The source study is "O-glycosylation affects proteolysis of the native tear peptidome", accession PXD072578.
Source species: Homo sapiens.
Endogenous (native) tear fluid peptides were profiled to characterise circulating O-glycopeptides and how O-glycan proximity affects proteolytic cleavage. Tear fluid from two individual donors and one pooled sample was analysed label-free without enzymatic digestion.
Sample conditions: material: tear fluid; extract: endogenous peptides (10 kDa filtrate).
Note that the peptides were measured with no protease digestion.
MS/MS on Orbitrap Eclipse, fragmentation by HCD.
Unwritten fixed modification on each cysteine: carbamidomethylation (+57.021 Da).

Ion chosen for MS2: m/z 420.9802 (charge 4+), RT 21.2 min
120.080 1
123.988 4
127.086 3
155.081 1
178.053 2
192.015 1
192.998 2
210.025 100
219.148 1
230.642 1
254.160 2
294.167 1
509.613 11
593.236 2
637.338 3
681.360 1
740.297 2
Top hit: GPPRPPQGGRPSRPPQ
Chance of being right: 60%
Assignments: 127.086 (a2), 155.081 (b2), 509.613 (y14+++), 637.338 (y12++), 681.360 (y6)